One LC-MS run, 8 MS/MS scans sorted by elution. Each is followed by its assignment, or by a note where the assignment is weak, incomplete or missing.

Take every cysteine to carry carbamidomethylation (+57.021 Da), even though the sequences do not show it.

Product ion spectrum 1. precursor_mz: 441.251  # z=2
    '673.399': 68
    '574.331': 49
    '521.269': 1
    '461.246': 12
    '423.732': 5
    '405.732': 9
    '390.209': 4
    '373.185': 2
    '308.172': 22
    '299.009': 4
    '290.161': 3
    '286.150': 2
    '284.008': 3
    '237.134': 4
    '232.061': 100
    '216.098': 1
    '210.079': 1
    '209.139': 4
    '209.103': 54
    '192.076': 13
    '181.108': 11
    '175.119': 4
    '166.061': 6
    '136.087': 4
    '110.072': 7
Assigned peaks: {"y1": 175.119, "y3": 390.209, "y4": 461.246, "y5": 574.331, "y6": 673.399, "y7²⁺": 405.732, "b2": 209.103, "b3": 308.172, "y2-NH3": 286.150, "y3-NH3": 373.185, "a2": 181.108, "int(HV-CO)": 209.139, "int(SQ)": 216.098, "int(HV)": 237.134, "immonium H": 110.072}
Plausible peptides:
1. AHVLASQR, high, 99%
Mods: none; Molecular formula: C37H64N14O11; Monoisotopic mass: 880.4879 Da; Share of listed intensity explained: 64%; Cleavages seen: 6 of 7

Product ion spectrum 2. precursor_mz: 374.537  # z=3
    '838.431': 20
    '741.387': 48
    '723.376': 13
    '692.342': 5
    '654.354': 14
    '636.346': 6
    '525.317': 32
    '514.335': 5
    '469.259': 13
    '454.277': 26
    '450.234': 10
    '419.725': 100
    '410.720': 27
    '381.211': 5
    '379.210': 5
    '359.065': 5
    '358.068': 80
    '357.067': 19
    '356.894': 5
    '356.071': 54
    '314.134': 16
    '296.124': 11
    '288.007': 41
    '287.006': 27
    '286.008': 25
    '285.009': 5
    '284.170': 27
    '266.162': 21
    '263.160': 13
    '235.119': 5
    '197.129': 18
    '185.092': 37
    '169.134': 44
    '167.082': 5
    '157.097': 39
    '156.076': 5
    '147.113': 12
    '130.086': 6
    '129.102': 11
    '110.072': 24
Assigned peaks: {"y1": 147.113, "y2": 284.170, "y4": 454.277, "y5": 525.317, "y5²⁺": 263.160, "y6": 654.354, "y7": 741.387, "y8²⁺": 419.725, "y9²⁺": 469.259, "b2": 185.092, "b4": 381.211, "b9": 838.431, "y1-H2O": 129.102, "y1-NH3": 130.086, "y2-H2O": 266.162, "y6-H2O": 636.346, "y7-H2O": 723.376, "y8-H2O²⁺": 410.720, "b2-H2O": 167.082, "b5-H2O": 450.234, "a2": 157.097, "int(PV-CO)": 169.134, "int(PV)": 197.129, "int(PSE-H2O)": 296.124, "int(PSE)": 314.134, "int(AGIH)": 379.210, "immonium H": 110.072}
Plausible peptides:
1. SPVPSEAGIHK, high, 99%
Mods: none; Molecular formula: C49H80N14O16; Monoisotopic mass: 1120.5877 Da; Share of listed intensity explained: 68%; Cleavages seen: 8 of 10

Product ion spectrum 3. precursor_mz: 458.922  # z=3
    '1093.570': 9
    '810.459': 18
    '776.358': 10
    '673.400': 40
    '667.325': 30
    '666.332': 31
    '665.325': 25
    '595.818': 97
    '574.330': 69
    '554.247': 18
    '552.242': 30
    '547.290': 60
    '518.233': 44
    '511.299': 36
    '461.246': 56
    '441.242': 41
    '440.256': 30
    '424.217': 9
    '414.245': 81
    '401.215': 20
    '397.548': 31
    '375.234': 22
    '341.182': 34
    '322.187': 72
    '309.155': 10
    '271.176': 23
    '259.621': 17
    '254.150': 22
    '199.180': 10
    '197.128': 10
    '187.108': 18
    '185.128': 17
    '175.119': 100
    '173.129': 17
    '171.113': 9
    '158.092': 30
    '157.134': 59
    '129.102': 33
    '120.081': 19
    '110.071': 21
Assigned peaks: {"y1": 175.119, "y4": 461.246, "y5": 574.330, "y6": 673.400, "y7": 810.459, "y10": 1093.570, "y10²⁺": 547.290, "y11²⁺": 595.818, "y11³⁺": 397.548, "b2": 185.128, "b8²⁺": 401.215, "y1-NH3": 158.092, "a2": 157.134, "int(PPDAH)": 518.233, "immonium H": 110.071}
Plausible peptides:
1. ALPPDAHVLASQR, high, 99%
Mods: none; Molecular formula: C60H99N19O18; Monoisotopic mass: 1373.7415 Da; Share of listed intensity explained: 51%; Cleavages seen: 7 of 12

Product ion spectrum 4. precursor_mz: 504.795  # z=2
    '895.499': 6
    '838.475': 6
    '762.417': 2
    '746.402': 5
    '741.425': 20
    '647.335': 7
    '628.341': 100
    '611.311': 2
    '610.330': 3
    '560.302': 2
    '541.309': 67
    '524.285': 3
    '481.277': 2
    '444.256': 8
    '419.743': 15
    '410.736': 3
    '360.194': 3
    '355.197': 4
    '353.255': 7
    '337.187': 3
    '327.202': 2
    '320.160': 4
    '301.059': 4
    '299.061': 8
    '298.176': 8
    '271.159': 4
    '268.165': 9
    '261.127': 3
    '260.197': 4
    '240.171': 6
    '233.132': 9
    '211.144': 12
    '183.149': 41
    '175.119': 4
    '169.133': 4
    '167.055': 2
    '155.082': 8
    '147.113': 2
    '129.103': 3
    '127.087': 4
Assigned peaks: {"y1": 175.119, "y4": 444.256, "y5": 541.309, "y5²⁺": 271.159, "y6": 628.341, "y7": 741.425, "y8": 838.475, "y8²⁺": 419.743, "y9": 895.499, "b3": 268.165, "y5-NH3": 524.285, "y6-H2O": 610.330, "y6-NH3": 611.311, "y8-H2O²⁺": 410.736, "a3": 240.171, "int(GP-CO)": 127.087, "int(GP)": 155.082, "int(PI-CO)": 183.149, "int(PI)": 211.144, "int(PIS)": 298.176, "int(GPIS)": 355.197}
Plausible peptides:
1. LGPISPPATR, high, 99%
Mods: none; Molecular formula: C45H77N13O13; Monoisotopic mass: 1007.5764 Da; Share of listed intensity explained: 81%; Cleavages seen: 7 of 9

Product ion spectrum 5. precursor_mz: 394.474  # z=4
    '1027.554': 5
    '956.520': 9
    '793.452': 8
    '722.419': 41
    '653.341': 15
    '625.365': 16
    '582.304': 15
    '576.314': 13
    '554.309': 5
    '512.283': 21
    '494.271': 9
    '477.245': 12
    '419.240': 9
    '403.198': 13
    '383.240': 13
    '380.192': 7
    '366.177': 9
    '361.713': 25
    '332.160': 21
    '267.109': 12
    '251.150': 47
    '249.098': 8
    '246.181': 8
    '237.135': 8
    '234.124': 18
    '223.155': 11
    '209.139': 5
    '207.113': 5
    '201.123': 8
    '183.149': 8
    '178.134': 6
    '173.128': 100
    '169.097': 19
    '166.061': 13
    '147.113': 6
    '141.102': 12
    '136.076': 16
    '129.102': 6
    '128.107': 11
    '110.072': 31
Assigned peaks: {"y1": 147.113, "y2": 246.181, "y3": 383.240, "y4": 512.283, "y5": 625.365, "y6": 722.419, "y6²⁺": 361.713, "y7": 793.452, "y8": 956.520, "y9": 1027.554, "b2": 201.123, "y1-H2O": 129.102, "y4-H2O": 494.271, "a2": 173.128, "int(PA-CO)": 141.102, "int(PA)": 169.097, "int(HV-CO)": 209.139, "int(LH-CO)": 223.155, "int(HV)": 237.135, "int(EH-H2O)": 249.098, "int(LH)": 251.150, "int(EH)": 267.109, "int(PAY)": 332.160, "int(EHV)": 366.177, "int(IEH)": 380.192, "int(PAYA)": 403.198, "int(LHPA)": 419.240, "int(PIEH)": 477.245, "int(PIEHV)": 576.314, "immonium H": 110.072, "immonium Y": 136.076}
Plausible peptides:
1. SILHPAYAPIEHVK, high, 99%
Mods: none; Molecular formula: C74H115N19O19; Monoisotopic mass: 1573.8617 Da; Share of listed intensity explained: 85%; Cleavages seen: 10 of 13

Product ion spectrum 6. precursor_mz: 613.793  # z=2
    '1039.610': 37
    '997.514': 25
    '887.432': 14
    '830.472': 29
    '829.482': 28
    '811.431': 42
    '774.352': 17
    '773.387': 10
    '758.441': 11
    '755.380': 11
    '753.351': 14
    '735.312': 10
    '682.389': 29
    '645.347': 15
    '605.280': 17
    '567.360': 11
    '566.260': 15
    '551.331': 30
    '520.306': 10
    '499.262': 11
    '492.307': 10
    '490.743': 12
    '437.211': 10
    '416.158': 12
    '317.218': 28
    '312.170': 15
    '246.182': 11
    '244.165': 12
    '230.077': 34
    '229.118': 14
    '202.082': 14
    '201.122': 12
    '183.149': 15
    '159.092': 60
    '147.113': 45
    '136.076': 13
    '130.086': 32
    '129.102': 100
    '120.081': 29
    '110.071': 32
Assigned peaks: {"y1": 147.113, "y2": 246.182, "y3": 317.218, "y5": 567.360, "y6": 682.389, "y7": 811.431, "y8": 997.514, "y8²⁺": 499.262, "b2": 230.077, "b3": 416.158, "y1-H2O": 129.102, "y1-NH3": 130.086, "y8-NH3²⁺": 490.743, "a2": 202.082, "precursor-NH3²⁺": 605.280, "int(DHLA)": 437.211, "immonium H": 110.071, "immonium W": 159.092}
Plausible peptides:
1. NN[Deamidated]WEDHLAVK, low, 50%
2. N[Deamidated]NWEDHLAVK, low, 50%
The site of the modification is ambiguous.

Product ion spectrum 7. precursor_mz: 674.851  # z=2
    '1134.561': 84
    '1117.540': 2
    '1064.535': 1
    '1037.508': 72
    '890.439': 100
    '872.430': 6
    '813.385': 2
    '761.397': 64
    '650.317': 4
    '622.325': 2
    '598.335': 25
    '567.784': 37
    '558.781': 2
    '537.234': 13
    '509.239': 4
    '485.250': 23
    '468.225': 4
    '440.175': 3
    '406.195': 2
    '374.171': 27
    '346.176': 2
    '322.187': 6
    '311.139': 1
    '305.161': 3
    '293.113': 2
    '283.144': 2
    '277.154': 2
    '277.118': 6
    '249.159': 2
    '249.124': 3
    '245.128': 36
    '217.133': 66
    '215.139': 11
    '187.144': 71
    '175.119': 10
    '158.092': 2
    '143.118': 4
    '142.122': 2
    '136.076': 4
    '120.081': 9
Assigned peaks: {"y1": 175.119, "y2": 322.187, "y3": 485.250, "y4": 598.335, "y5": 761.397, "y6": 890.439, "y7": 1037.508, "y8": 1134.561, "y8²⁺": 567.784, "b2": 215.139, "y1-NH3": 158.092, "y2-NH3": 305.161, "y3-NH3": 468.225, "y6-H2O": 872.430, "y8-NH3": 1117.540, "y8-H2O²⁺": 558.781, "a2": 187.144, "int(PF-CO)": 217.133, "int(PF)": 245.128, "int(FE-CO)": 249.124, "int(YI-CO)": 249.159, "int(FE)": 277.118, "int(YI)": 277.154, "int(YF-CO)": 283.144, "int(EY)": 293.113, "int(YF)": 311.139, "int(PFE)": 374.171, "int(EYI)": 406.195, "int(PFEY)": 537.234, "int(PFEYI)": 650.317, "int(PFEYIY)": 813.385, "immonium F": 120.081, "immonium Y": 136.076}
Plausible peptides:
1. TLPFEYIYFR, high, 99%
Mods: none; Molecular formula: C68H93N13O16; Monoisotopic mass: 1347.6863 Da; Share of listed intensity explained: 97%; Cleavages seen: 8 of 9

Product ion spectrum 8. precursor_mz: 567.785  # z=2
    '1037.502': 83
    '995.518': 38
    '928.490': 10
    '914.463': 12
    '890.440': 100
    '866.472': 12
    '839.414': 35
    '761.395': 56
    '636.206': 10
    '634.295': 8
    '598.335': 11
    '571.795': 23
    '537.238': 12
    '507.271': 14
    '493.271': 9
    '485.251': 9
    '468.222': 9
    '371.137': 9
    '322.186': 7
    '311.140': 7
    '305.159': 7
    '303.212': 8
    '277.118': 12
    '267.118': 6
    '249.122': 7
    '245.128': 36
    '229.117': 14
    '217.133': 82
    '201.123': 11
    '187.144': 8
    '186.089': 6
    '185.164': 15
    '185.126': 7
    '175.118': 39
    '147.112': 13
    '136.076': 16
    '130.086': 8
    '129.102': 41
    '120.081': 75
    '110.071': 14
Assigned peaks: {"y1": 175.118, "y2": 322.186, "y3": 485.251, "y4": 598.335, "y5": 761.395, "y6": 890.440, "y7": 1037.502, "b2": 245.128, "b4": 537.238, "y2-NH3": 305.159, "y3-NH3": 468.222, "a2": 217.133, "int(FE-CO)": 249.122, "int(FE)": 277.118, "int(YF)": 311.140, "immonium F": 120.081, "immonium Y": 136.076}
Plausible peptides:
1. PFEYIYFR, high, 99%
Mods: none; Molecular formula: C58H75N11O13; Monoisotopic mass: 1133.5546 Da; Share of listed intensity explained: 63%; Cleavages seen: 7 of 7

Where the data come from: The biological material was derived from Homo sapiens. MS/MS fragmentation: HCD.